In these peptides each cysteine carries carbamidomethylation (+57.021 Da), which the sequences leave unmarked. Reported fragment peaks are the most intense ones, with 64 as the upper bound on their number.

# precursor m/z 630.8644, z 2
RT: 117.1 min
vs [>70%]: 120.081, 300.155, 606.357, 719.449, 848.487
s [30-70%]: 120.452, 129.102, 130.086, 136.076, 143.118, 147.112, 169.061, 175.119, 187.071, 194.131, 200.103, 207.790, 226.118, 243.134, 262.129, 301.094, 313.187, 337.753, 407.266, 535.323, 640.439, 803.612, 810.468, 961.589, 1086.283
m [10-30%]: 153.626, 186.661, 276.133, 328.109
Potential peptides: {"EGLLELAQFLK": "almost certain"}
Modified residues: none
Chemical formula: C59H97N13O17
Calculated mass: 1259.7125 Da
Precursor mass error: +1.4 ppm
Matched intensity: 62%
Backbone bonds with an ion: 8 of 10
Order not fixed by the main ion series: E1-G2, F9-L10
Peaks accounted for: 147.11: y1, 407.27: y3, 535.32: y4, 606.36: y5, 719.45: y6, 848.49: y7, 961.59: y8, 187.07: b2, 300.16: b3, 129.10: y1-H2O, 130.09: y1-NH3, 169.06: b2-H2O, 200.10: internal AQ, 243.13: internal LE, 276.13: internal QF, 313.19: internal LAQ, 120.08: imm. F

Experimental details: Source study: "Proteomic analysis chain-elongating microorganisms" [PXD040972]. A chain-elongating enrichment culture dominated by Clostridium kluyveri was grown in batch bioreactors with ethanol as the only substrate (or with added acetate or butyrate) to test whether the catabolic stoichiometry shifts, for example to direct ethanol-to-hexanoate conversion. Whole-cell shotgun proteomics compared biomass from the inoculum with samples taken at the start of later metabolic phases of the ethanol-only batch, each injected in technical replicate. The sample: organism: Clostridium kluyveri-dominated enrichment culture; material: cell pellet; medium: mineral medium. For digestion, trypsin was used. The mass spectrometer used was Q Exactive, with HCD as the fragmentation method.